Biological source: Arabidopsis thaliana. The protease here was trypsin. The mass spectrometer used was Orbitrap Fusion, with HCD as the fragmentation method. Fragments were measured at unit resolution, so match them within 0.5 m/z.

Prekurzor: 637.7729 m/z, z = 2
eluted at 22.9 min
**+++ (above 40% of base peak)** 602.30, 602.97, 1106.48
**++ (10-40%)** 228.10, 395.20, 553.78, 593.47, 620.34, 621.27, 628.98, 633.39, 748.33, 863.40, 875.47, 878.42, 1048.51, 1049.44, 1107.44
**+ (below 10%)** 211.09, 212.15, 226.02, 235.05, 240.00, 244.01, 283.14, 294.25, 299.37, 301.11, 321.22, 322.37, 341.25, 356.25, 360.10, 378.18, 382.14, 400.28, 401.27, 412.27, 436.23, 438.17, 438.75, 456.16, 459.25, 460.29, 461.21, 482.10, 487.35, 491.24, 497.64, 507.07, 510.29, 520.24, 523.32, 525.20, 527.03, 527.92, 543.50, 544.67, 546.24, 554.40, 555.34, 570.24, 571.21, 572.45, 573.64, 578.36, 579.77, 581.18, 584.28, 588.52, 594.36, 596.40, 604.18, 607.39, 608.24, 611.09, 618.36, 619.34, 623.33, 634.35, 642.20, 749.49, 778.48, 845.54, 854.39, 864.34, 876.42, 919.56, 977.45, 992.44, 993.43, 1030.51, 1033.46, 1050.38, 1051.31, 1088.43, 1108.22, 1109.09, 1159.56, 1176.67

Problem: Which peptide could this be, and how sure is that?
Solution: APGGEDDSSHFR - almost certain, 99%

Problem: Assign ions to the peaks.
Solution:
283.14 b4
395.20 b5-NH3
412.27 b5
459.25 y3
546.24 y4
553.78 y10^2
593.47 y11-H2O^2
602.30 y11^2
628.98 prec-H2O^2
633.39 y5
634.35 y5 13C
642.20 b7
748.33 y6
749.49 y6 13C
863.40 y7
864.34 y7 13C
992.44 y8
993.43 y8 13C
1049.44 y9
1050.38 y9 13C
1088.43 y10-H2O
1106.48 y10
1107.44 y10 13C

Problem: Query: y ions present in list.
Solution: y3, y4, y5, y6, y7, y8, y9, y10 and y11.

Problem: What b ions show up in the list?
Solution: b4, b5 and b7.

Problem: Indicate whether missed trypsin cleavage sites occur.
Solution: No.